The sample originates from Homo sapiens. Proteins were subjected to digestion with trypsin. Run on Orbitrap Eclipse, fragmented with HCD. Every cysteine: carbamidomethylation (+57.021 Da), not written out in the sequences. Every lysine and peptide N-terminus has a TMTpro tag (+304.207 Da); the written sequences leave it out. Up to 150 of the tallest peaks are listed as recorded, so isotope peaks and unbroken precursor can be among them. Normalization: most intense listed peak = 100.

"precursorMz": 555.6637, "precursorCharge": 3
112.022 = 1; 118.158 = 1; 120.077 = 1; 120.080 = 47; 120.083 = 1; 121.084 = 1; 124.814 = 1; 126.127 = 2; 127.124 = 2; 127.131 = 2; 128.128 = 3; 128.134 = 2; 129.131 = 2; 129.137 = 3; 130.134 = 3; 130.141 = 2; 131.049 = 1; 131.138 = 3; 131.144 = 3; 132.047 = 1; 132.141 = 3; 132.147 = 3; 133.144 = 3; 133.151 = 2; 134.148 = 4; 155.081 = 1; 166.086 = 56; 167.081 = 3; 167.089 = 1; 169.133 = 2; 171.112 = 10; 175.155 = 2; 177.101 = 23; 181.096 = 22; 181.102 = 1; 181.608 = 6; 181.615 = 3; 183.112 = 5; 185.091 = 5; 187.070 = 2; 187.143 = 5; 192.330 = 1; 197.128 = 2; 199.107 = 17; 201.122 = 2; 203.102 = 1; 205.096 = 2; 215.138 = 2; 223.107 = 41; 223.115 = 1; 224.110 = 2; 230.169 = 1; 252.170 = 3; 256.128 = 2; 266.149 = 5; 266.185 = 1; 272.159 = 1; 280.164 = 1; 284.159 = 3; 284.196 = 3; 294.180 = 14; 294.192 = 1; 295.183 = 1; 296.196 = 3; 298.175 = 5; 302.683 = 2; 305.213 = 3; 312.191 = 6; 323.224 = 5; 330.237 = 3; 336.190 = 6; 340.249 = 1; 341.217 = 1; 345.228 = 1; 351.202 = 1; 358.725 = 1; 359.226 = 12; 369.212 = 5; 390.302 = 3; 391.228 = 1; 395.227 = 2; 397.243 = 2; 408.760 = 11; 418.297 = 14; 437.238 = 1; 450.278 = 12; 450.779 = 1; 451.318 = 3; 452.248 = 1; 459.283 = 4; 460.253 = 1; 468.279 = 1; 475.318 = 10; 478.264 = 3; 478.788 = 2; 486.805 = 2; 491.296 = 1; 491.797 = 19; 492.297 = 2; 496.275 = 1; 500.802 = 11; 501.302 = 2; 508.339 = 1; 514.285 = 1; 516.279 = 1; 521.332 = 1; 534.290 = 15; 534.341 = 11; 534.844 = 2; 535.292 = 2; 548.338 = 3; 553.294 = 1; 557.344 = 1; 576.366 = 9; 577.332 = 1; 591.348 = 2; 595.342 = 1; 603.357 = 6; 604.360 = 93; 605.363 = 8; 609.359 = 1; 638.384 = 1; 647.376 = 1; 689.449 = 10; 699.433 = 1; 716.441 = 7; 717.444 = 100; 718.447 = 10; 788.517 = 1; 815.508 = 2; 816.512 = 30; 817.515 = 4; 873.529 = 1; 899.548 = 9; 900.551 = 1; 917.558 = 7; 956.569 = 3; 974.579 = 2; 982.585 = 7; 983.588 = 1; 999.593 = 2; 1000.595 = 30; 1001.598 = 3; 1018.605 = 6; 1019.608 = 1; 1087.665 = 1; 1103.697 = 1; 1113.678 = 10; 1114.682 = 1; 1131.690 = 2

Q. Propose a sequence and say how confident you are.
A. LGEIVTTIPTIGF, 99%

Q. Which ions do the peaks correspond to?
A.
imm F: 120.080
imm F isotope: 121.084
reporter ion: 126.127
reporter ion: 127.124
reporter ion: 127.131
reporter ion: 128.128
reporter ion: 128.134
reporter ion: 129.131
reporter ion: 129.137
reporter ion: 130.134
reporter ion: 130.141
reporter ion: 131.138
reporter ion: 131.144
reporter ion: 132.141
reporter ion: 132.147
reporter ion: 133.144
reporter ion: 133.151
reporter ion: 134.148
y1: 166.086
y1 isotope: 167.089
internal IG: 171.112
internal PT-18: 181.096
internal VT-18: 183.112
internal TT-18: 185.091
internal GE: 187.070
internal TI-28: 187.143
internal TI-18: 197.128
internal PT: 199.107
internal VT: 201.122
internal TT: 203.102
y2-18: 205.096
internal TI: 215.138
y2: 223.107
y2 isotope: 224.110
internal TIG: 272.159
internal TIP-18: 294.180
internal TIP-18 isotope: 295.183
tag ion: 305.213
internal TIP: 312.191
y3: 336.190
internal PTIG: 369.212
a1: 390.302
b1: 418.297
y4: 437.238
b2: 475.318
y5-18: 516.279
y5: 534.290
y5 isotope: 535.292
a3: 576.366
b3: 604.360
b3 isotope: 605.363
y6: 647.376
a4: 689.449
b4-18: 699.433
b4: 717.444
b4 isotope: 718.447
a5: 788.517
b5: 816.512
b5 isotope: 817.515
b6-18: 899.548
b6-18 isotope: 900.551
b6: 917.558
b7-18: 1000.595
b7-18 isotope: 1001.598
b7: 1018.605
b7 isotope: 1019.608
a8: 1103.697
b8-18: 1113.678
b8-18 isotope: 1114.682
b8: 1131.690

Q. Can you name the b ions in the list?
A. b1, b2, b3, b4, b5, b6, b7 and b8.

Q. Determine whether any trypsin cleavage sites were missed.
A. No.

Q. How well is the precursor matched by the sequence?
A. Since the calculated m/z is 555.6646, the error works out to -1.7 ppm.